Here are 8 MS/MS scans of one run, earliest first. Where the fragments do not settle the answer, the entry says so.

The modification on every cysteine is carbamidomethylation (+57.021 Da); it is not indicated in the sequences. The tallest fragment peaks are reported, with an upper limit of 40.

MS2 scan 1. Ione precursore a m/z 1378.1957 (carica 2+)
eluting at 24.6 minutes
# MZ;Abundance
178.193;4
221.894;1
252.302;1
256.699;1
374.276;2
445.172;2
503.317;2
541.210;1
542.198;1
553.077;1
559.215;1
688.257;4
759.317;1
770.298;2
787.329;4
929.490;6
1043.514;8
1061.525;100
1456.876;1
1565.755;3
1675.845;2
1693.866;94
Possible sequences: none found

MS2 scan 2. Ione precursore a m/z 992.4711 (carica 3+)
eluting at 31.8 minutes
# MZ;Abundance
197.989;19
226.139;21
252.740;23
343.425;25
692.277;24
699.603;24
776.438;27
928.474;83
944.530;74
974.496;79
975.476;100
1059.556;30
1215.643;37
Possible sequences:
* DQGKDEDTEEQKEAGVGVDPAPGLQHPK with an M+1 precursor	toss-up
Ion assignments: 776.44 -> y7 | 944.53 -> y9 | 1059.56 -> y10 | 1215.64 -> y12

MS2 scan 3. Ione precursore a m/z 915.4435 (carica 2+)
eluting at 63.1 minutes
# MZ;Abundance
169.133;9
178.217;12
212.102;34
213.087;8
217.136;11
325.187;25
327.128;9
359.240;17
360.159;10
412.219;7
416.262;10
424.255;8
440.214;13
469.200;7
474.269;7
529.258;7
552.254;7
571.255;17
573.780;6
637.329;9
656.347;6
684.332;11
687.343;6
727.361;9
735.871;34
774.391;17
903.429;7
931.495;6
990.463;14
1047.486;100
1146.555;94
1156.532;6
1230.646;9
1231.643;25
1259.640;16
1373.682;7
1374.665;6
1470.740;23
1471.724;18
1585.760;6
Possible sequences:
* IMDPNIVGSEHYDVAR[Methyl]	very likely
Calculated monoisotopic mass: 1828.8778 Da
Matched intensity: 80%
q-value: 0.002
Protein: ATP synthase F(1) complex subunit beta, mitochondrial (ATP5F1B, P06576)
Ion assignments: 359.24 -> y3 | 474.27 -> y4 | 637.33 -> y5 | 774.39 -> y6 | 903.43 -> y7 | 990.46 -> y8 | 1047.49 -> y9 | 1146.56 -> y10 | 573.78 -> y10 2+ | 1259.64 -> y11 | 1373.68 -> y12 | 687.34 -> y12 2+ | 1470.74 -> y13 | 735.87 -> y13 2+ | 1585.76 -> y14 | 360.16 -> b3 | 571.26 -> b5 | 684.33 -> b6 | 727.36 -> y13-NH3 2+ | 217.14 -> a2 | 656.35 -> a6 | 212.10 -> internal PN | 213.09 -> internal DP | 325.19 -> internal PNI | 327.13 -> internal DPN | 424.26 -> internal PNIV | 440.21 -> internal DPNI

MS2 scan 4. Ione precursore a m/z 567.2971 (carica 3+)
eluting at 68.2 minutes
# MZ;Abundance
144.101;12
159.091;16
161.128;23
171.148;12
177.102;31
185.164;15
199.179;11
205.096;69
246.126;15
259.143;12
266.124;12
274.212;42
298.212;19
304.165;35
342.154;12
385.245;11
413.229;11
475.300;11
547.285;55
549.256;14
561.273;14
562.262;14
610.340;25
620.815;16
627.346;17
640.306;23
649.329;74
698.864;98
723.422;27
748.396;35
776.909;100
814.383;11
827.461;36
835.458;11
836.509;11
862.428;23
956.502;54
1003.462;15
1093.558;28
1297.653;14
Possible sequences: not identified

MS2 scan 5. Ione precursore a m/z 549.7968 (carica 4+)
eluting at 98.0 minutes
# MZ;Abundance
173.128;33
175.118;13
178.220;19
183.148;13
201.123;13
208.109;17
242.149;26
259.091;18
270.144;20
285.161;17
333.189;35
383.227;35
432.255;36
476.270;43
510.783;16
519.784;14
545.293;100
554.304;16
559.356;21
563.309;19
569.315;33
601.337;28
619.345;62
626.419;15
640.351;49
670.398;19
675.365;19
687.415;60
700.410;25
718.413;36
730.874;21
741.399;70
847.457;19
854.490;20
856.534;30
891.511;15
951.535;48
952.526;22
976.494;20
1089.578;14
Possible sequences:
* KLFETVEELSS[Dehydrated]PLTAHVTGR	toss-up
* KLFETVEELS[Dehydrated]SPLTAHVTGR	long shot
Protein: Retinoid isomerohydrolase (RPE65, Q16518)
Ion assignments, taking the likeliest candidate: 175.12 -> y1 | 333.19 -> y3 | 432.26 -> y4 | 569.32 -> y5 | 285.16 -> y5 2+ | 640.35 -> y6 | 741.40 -> y7 | 854.49 -> y8 | 951.54 -> y9 | 476.27 -> y9 2+ | 510.78 -> y10 2+ | 554.30 -> y11 2+ | 675.37 -> y13 2+ | 619.35 -> b5 | 718.41 -> b6 | 847.46 -> b7 | 976.49 -> b8 | 1089.58 -> b9 | 545.29 -> b9 2+ | 730.87 -> y14-H2O 2+ | 601.34 -> b5-H2O | 700.41 -> b6-H2O | 173.13 -> internal TV-CO | 201.12 -> internal TV | 259.09 -> internal EE | 270.14 -> internal LSS[Dehydrated] | 383.23 -> internal PLTA

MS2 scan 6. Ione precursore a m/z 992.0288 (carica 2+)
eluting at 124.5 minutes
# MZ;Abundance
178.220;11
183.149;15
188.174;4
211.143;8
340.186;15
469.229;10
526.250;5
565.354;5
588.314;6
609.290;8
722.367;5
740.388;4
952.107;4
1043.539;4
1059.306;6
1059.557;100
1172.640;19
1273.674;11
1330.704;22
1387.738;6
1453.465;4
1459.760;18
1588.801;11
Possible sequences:
* IAPLEEGTLPFNLAE[Methyl]AQR	long shot
* IAPLEEGTLPFNLAEAQR[Methyl]	long shot
Ion assignments, taking the likeliest candidate: 588.31 -> y5 | 1059.56 -> y9 | 1172.64 -> y10 | 1273.67 -> y11 | 1330.70 -> y12 | 1459.76 -> y13 | 1588.80 -> y14 | 183.15 -> internal PL-CO | 211.14 -> internal PL | 340.19 -> internal PLE | 469.23 -> internal PLEE | 526.25 -> internal PLEEG

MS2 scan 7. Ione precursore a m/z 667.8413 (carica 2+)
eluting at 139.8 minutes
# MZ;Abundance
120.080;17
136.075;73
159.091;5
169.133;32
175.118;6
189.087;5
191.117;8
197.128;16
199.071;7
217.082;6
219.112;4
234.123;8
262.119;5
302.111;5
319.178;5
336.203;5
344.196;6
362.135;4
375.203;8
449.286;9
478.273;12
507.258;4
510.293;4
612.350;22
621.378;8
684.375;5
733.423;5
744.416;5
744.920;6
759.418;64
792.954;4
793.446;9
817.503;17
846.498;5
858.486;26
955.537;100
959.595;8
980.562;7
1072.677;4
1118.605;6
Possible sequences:
* ESYPVFYLFR[Methyl]	toss-up
Ion assignments: 336.20 -> y2 | 449.29 -> y3 | 612.35 -> y4 | 759.42 -> y5 | 858.49 -> y6 | 955.54 -> y7 | 478.27 -> y7 2+ | 1118.61 -> y8 | 217.08 -> b2 | 319.18 -> y2-NH3 | 199.07 -> b2-H2O | 362.14 -> b3-H2O | 189.09 -> a2 | 169.13 -> internal PV-CO | 197.13 -> internal PV | 344.20 -> internal PVF | 507.26 -> internal YPVF | 120.08 -> immonium F | 136.08 -> immonium Y

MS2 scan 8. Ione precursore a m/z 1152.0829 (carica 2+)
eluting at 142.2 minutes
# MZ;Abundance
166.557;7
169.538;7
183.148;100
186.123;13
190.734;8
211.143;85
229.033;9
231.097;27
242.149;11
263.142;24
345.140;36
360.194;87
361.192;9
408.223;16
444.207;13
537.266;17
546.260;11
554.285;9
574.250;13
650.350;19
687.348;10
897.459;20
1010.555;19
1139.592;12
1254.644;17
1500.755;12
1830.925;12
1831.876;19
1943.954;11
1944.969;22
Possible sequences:
* TENVFVDEPLIHATTYIPLM	very likely
Calculated monoisotopic mass: 2302.1555 Da
Matched intensity: 35%
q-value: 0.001
Protein: Kinectin (KTN1, Q86UP2)
Peptide ends: one end was not made by the enzyme
Ion assignments: 263.14 -> y2 | 360.19 -> y3 | 231.10 -> b2 | 345.14 -> b3 | 444.21 -> b4 | 1943.95 -> b17 | 574.25 -> b5-NH3 | 1944.97 -> b17 iso1

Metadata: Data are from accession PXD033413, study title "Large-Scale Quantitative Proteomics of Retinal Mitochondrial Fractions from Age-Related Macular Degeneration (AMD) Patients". Species sampled: Homo sapiens. Conditions of this sample: material: retinal pigment epithelium, organelle-enriched fraction; clinical group: early AMD (Minnesota Grading System stage 2). Proteins were cut into peptides with trypsin. Instrument for these spectra: Orbitrap Fusion Lumos.